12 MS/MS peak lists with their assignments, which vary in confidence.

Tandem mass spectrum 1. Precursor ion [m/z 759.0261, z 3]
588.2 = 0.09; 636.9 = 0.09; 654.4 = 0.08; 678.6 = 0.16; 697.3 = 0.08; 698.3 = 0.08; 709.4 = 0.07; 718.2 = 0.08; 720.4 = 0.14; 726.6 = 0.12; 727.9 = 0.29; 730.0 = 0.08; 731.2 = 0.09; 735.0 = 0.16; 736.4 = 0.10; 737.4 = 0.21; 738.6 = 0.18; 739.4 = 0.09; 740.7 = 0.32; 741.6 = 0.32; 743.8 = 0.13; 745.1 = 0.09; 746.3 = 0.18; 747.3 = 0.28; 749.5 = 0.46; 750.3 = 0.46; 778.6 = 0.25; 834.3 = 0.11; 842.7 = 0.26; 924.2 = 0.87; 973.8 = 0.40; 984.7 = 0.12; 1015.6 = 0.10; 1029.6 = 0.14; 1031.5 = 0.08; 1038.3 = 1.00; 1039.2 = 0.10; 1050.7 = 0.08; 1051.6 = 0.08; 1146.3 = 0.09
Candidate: unidentified

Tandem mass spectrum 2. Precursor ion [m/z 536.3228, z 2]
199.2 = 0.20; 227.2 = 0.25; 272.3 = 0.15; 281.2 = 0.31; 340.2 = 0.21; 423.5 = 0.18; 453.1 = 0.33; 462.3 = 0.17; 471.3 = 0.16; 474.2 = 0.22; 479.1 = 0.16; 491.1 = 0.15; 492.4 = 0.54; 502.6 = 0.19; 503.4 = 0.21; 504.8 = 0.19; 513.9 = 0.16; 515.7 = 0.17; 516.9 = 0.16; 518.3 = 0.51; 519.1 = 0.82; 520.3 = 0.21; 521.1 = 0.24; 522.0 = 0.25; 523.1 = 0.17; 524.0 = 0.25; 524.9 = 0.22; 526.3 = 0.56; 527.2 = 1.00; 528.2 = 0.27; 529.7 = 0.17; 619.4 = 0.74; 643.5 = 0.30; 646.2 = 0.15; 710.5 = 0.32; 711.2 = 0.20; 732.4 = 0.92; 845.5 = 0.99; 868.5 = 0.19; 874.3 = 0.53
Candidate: no peptide assigned

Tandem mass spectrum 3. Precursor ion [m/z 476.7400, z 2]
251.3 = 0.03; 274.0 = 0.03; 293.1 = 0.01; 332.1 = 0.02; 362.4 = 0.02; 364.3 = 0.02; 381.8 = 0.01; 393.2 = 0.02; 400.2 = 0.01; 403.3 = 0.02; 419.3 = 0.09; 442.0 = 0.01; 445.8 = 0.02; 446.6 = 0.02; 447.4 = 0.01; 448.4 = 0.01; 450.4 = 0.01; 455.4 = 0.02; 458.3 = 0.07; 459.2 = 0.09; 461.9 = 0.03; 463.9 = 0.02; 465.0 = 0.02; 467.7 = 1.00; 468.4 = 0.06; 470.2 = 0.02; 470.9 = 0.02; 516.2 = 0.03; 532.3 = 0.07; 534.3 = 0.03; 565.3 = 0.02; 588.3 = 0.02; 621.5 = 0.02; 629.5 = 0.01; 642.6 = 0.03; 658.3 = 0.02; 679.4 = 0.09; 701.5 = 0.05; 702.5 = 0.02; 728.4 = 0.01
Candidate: DGTFISNAK (low, 50%)
Labelled peaks:
251.3 = 0.03 [?]; 274.0 = 0.03 [b3]; 293.1 = 0.01 [?]; 332.1 = 0.02 [?]; 362.4 = 0.02 [?]; 364.3 = 0.02 [?]; 381.8 = 0.01 [?]; 393.2 = 0.02 [?]; 400.2 = 0.01 [?]; 403.3 = 0.02 [?]; 419.3 = 0.09 [y4]; 442.0 = 0.01 [?]; 445.8 = 0.02 [?]; 446.6 = 0.02 [?]; 447.4 = 0.01 [?]; 448.4 = 0.01 [?]; 450.4 = 0.01 [?]; 455.4 = 0.02 [?]; 458.3 = 0.07 [?]; 459.2 = 0.09 [?]; 461.9 = 0.03 [?]; 463.9 = 0.02 [?]; 465.0 = 0.02 [?]; 467.7 = 1.00 [precursor-H2O++]; 468.4 = 0.06 [?]; 470.2 = 0.02 [?]; 470.9 = 0.02 [?]; 516.2 = 0.03 [b5-H2O]; 532.3 = 0.07 [y5]; 534.3 = 0.03 [b5]; 565.3 = 0.02 [?]; 588.3 = 0.02 [?]; 621.5 = 0.02 [?]; 629.5 = 0.01 [?]; 642.6 = 0.03 [?]; 658.3 = 0.02 [?]; 679.4 = 0.09 [y6]; 701.5 = 0.05 [?]; 702.5 = 0.02 [?]; 728.4 = 0.01 [?]

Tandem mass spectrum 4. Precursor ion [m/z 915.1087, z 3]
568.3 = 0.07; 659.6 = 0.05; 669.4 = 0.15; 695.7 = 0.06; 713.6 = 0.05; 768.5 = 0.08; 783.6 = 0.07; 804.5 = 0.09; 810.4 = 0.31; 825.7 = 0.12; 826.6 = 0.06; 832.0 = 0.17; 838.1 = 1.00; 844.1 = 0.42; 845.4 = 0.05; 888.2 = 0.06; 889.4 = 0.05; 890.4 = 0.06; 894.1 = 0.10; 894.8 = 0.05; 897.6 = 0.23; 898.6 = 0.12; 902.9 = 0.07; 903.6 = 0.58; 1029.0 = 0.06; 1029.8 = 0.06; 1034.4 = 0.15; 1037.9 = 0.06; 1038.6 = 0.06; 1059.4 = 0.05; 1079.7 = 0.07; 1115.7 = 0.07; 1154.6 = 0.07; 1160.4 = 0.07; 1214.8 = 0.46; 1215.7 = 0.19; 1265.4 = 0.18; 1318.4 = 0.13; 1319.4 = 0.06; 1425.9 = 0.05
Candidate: no reliable match

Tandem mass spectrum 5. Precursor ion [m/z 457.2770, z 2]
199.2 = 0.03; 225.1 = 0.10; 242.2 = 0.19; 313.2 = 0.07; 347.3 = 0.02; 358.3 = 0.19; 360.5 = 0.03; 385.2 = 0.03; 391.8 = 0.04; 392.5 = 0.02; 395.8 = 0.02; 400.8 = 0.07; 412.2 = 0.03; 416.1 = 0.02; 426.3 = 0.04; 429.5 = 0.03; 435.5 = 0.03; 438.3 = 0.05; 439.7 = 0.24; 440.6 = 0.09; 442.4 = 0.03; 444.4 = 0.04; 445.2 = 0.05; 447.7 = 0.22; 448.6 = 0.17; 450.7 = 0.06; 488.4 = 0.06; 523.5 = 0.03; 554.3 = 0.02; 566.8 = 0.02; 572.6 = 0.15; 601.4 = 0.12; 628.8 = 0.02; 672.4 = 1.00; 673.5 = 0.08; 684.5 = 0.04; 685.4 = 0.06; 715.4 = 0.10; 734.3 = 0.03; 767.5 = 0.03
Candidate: IQALQNVK (fairly high, 95%)
Modifications: none | Chemical formula: C40H72N12O12 | Intensity explained: 48% | Bonds covered: 5 of 7 | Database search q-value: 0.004
Labelled peaks:
199.2 = 0.03 [?]; 225.1 = 0.10 [b2-NH3]; 242.2 = 0.19 [b2]; 313.2 = 0.07 [b3]; 347.3 = 0.02 [?]; 358.3 = 0.19 [?]; 360.5 = 0.03 [?]; 385.2 = 0.03 [?]; 391.8 = 0.04 [?]; 392.5 = 0.02 [?]; 395.8 = 0.02 [?]; 400.8 = 0.07 [y7++]; 412.2 = 0.03 [?]; 416.1 = 0.02 [?]; 426.3 = 0.04 [b4]; 429.5 = 0.03 [?]; 435.5 = 0.03 [?]; 438.3 = 0.05 [?]; 439.7 = 0.24 [?]; 440.6 = 0.09 [?]; 442.4 = 0.03 [?]; 444.4 = 0.04 [?]; 445.2 = 0.05 [?]; 447.7 = 0.22 [?]; 448.6 = 0.17 [?]; 450.7 = 0.06 [?]; 488.4 = 0.06 [y4]; 523.5 = 0.03 [?]; 554.3 = 0.02 [?]; 566.8 = 0.02 [?]; 572.6 = 0.15 [?]; 601.4 = 0.12 [y5]; 628.8 = 0.02 [?]; 672.4 = 1.00 [y6]; 673.5 = 0.08 [y6 isotope]; 684.5 = 0.04 [?]; 685.4 = 0.06 [?]; 715.4 = 0.10 [?]; 734.3 = 0.03 [?]; 767.5 = 0.03 [b7]

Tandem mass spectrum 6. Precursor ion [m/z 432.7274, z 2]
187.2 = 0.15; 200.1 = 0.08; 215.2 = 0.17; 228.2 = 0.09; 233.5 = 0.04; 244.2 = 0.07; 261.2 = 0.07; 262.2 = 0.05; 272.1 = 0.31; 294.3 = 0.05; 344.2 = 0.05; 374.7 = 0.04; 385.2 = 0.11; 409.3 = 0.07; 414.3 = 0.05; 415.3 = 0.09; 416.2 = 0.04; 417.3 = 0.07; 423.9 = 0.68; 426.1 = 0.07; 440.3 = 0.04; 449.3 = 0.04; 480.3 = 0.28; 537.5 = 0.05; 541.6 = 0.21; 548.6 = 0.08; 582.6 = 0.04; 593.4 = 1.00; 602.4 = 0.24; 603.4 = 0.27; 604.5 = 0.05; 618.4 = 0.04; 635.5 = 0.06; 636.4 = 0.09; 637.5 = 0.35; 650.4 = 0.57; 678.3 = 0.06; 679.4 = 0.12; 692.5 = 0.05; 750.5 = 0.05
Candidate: DGVIADFK (fairly high, 95%)
Modifications: none | Chemical formula: C39H61N9O13 | Intensity explained: 43% | Bonds covered: 5 of 7 | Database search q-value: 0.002
Labelled peaks:
187.2 = 0.15 [?]; 200.1 = 0.08 [?]; 215.2 = 0.17 [?]; 228.2 = 0.09 [?]; 233.5 = 0.04 [?]; 244.2 = 0.07 [a3]; 261.2 = 0.07 [?]; 262.2 = 0.05 [?]; 272.1 = 0.31 [b3]; 294.3 = 0.05 [y2]; 344.2 = 0.05 [?]; 374.7 = 0.04 [?]; 385.2 = 0.11 [b4]; 409.3 = 0.07 [y3]; 414.3 = 0.05 [?]; 415.3 = 0.09 [?]; 416.2 = 0.04 [?]; 417.3 = 0.07 [?]; 423.9 = 0.68 [precursor-H2O++]; 426.1 = 0.07 [?]; 440.3 = 0.04 [?]; 449.3 = 0.04 [?]; 480.3 = 0.28 [y4]; 537.5 = 0.05 [?]; 541.6 = 0.21 [?]; 548.6 = 0.08 [?]; 582.6 = 0.04 [?]; 593.4 = 1.00 [y5]; 602.4 = 0.24 [?]; 603.4 = 0.27 [?]; 604.5 = 0.05 [?]; 618.4 = 0.04 [?]; 635.5 = 0.06 [?]; 636.4 = 0.09 [?]; 637.5 = 0.35 [?]; 650.4 = 0.57 [?]; 678.3 = 0.06 [?]; 679.4 = 0.12 [?]; 692.5 = 0.05 [y6]; 750.5 = 0.05 [?]

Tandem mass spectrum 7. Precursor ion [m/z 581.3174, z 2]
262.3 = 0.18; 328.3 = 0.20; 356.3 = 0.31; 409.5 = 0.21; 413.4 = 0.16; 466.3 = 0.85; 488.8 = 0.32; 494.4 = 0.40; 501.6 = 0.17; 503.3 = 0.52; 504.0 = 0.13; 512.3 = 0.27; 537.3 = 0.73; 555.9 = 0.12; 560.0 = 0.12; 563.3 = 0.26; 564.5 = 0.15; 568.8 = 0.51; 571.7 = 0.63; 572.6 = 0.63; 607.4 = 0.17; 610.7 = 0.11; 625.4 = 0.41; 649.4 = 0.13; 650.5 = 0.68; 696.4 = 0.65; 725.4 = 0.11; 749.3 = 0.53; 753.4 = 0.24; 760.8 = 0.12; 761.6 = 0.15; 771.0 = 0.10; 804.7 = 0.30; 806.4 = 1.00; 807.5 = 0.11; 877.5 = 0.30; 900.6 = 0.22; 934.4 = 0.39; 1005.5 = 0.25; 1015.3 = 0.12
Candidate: unassigned

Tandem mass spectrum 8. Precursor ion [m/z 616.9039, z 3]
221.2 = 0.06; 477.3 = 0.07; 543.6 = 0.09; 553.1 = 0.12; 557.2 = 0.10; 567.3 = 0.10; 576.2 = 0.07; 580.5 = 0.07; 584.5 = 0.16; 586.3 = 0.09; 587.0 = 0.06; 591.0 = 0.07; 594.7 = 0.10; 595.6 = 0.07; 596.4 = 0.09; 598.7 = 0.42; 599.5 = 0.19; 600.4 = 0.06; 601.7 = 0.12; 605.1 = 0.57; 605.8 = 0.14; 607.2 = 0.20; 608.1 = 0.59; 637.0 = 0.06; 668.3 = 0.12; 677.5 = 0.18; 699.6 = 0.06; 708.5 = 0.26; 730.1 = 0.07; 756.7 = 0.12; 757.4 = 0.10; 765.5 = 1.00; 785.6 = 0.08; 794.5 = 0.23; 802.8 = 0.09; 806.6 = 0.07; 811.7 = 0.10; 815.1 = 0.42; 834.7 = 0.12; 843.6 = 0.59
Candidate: no confident match

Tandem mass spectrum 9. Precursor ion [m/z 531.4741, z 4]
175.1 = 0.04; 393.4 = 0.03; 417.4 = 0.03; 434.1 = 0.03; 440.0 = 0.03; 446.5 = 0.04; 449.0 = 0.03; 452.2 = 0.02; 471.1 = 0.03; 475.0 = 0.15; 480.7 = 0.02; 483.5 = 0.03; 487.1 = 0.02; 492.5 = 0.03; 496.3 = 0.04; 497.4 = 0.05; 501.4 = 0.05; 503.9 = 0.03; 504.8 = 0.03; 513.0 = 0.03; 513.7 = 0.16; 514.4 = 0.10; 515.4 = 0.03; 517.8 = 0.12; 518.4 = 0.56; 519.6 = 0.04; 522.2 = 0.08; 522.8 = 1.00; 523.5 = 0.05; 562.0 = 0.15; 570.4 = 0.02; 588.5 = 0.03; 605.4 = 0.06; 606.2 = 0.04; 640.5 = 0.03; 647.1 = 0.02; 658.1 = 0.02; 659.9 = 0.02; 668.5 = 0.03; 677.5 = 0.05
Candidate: GEQHGSSSGSSSSYGQHGSGSR (fairly high, 90%)
Modifications: none | Chemical formula: C81H123N31O37 | Intensity explained: 31% | Bonds covered: 6 of 21 | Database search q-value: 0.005
Labelled peaks:
175.1 = 0.04 [y1]; 393.4 = 0.03 [?]; 417.4 = 0.03 [?]; 434.1 = 0.03 [?]; 440.0 = 0.03 [?]; 446.5 = 0.04 [?]; 449.0 = 0.03 [?]; 452.2 = 0.02 [b4]; 471.1 = 0.03 [?]; 475.0 = 0.15 [y9++ or y15-H2O+++]; 480.7 = 0.02 [?]; 483.5 = 0.03 [?]; 487.1 = 0.02 [?]; 492.5 = 0.03 [?]; 496.3 = 0.04 [?]; 497.4 = 0.05 [?]; 501.4 = 0.05 [?]; 503.9 = 0.03 [?]; 504.8 = 0.03 [?]; 513.0 = 0.03 [?]; 513.7 = 0.16 [?]; 514.4 = 0.10 [?]; 515.4 = 0.03 [?]; 517.8 = 0.12 [?]; 518.4 = 0.56 [y10++]; 519.6 = 0.04 [?]; 522.2 = 0.08 [?]; 522.8 = 1.00 [?]; 523.5 = 0.05 [?]; 562.0 = 0.15 [y11++]; 570.4 = 0.02 [?]; 588.5 = 0.03 [?]; 605.4 = 0.06 [y12++]; 606.2 = 0.04 [?]; 640.5 = 0.03 [?]; 647.1 = 0.02 [?]; 658.1 = 0.02 [?]; 659.9 = 0.02 [?]; 668.5 = 0.03 [?]; 677.5 = 0.05 [y14++]

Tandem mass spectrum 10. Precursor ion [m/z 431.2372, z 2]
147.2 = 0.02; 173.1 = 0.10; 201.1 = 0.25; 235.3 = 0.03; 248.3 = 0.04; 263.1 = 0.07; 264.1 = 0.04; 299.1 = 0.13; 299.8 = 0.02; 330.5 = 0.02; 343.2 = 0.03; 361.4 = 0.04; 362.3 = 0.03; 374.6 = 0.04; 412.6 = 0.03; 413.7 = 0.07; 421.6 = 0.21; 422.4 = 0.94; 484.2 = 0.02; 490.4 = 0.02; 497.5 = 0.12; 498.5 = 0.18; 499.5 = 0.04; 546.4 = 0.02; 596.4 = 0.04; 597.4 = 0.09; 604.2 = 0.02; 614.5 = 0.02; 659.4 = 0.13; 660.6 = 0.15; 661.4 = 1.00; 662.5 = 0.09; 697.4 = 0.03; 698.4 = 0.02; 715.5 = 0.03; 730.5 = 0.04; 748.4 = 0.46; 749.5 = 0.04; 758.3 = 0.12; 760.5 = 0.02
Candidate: LSGNELTK (high, 99%)
Modifications: none | Chemical formula: C36H64N10O14 | Intensity explained: 68% | Bonds covered: 5 of 7 | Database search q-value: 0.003
Labelled peaks:
147.2 = 0.02 [y1]; 173.1 = 0.10 [a2]; 201.1 = 0.25 [b2]; 235.3 = 0.03 [?]; 248.3 = 0.04 [y2]; 263.1 = 0.07 [?]; 264.1 = 0.04 [?]; 299.1 = 0.13 [?]; 299.8 = 0.02 [?]; 330.5 = 0.02 [?]; 343.2 = 0.03 [y3-H2O]; 361.4 = 0.04 [y3]; 362.3 = 0.03 [?]; 374.6 = 0.04 [?]; 412.6 = 0.03 [?]; 413.7 = 0.07 [?]; 421.6 = 0.21 [?]; 422.4 = 0.94 [precursor-H2O++]; 484.2 = 0.02 [b5-NH3]; 490.4 = 0.02 [?]; 497.5 = 0.12 [?]; 498.5 = 0.18 [?]; 499.5 = 0.04 [?]; 546.4 = 0.02 [?]; 596.4 = 0.04 [b6-H2O]; 597.4 = 0.09 [b6-NH3]; 604.2 = 0.02 [?]; 614.5 = 0.02 [?]; 659.4 = 0.13 [?]; 660.6 = 0.15 [?]; 661.4 = 1.00 [y6]; 662.5 = 0.09 [y6 isotope]; 697.4 = 0.03 [b7-H2O]; 698.4 = 0.02 [?]; 715.5 = 0.03 [b7]; 730.5 = 0.04 [y7-H2O]; 748.4 = 0.46 [y7]; 749.5 = 0.04 [y7 isotope]; 758.3 = 0.12 [?]; 760.5 = 0.02 [?]

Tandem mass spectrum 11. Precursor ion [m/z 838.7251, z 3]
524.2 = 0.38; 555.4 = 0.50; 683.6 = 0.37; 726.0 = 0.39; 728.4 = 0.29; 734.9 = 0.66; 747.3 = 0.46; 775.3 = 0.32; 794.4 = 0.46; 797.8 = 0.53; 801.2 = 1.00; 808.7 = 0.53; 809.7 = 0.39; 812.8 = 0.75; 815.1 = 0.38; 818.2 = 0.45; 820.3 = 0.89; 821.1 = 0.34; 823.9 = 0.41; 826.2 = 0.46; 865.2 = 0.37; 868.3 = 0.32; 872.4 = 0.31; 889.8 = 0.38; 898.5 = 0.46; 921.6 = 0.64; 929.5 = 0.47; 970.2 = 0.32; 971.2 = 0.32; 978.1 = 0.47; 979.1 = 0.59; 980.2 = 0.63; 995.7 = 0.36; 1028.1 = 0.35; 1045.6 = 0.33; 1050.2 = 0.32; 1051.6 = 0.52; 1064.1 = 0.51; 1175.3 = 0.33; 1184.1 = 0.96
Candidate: no confident match

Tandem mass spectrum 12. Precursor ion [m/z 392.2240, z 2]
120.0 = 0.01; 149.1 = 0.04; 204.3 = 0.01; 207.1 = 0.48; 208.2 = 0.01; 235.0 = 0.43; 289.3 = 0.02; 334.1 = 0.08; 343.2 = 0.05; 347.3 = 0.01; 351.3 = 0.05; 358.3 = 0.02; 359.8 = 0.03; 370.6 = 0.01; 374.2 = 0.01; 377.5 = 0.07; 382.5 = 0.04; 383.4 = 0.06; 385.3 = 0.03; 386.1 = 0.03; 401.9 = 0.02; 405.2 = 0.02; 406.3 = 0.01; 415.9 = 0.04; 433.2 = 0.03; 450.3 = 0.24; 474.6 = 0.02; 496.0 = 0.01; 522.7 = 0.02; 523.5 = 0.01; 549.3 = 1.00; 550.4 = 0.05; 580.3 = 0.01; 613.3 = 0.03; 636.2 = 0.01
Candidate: AYVVFGK (low, 40%) / SFVVFGK (very low, 25%)
Labelled peaks, assuming the first:
120.0 = 0.01 [?]; 149.1 = 0.04 [?]; 204.3 = 0.01 [?]; 207.1 = 0.48 [a2]; 208.2 = 0.01 [?]; 235.0 = 0.43 [b2]; 289.3 = 0.02 [?]; 334.1 = 0.08 [b3]; 343.2 = 0.05 [?]; 347.3 = 0.01 [?]; 351.3 = 0.05 [y3]; 358.3 = 0.02 [?]; 359.8 = 0.03 [?]; 370.6 = 0.01 [?]; 374.2 = 0.01 [?]; 377.5 = 0.07 [?]; 382.5 = 0.04 [?]; 383.4 = 0.06 [precursor-H2O++]; 385.3 = 0.03 [?]; 386.1 = 0.03 [?]; 401.9 = 0.02 [?]; 405.2 = 0.02 [?]; 406.3 = 0.01 [?]; 415.9 = 0.04 [?]; 433.2 = 0.03 [?]; 450.3 = 0.24 [y4]; 474.6 = 0.02 [?]; 496.0 = 0.01 [?]; 522.7 = 0.02 [?]; 523.5 = 0.01 [?]; 549.3 = 1.00 [y5]; 550.4 = 0.05 [y5 isotope]; 580.3 = 0.01 [?]; 613.3 = 0.03 [?]; 636.2 = 0.01 [?]

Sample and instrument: The study covers Bathymodiolus thermophilus and Bathymodiolus azoricus. Cleaved with trypsin. MS2 resolution: low (0.5 m/z tolerance).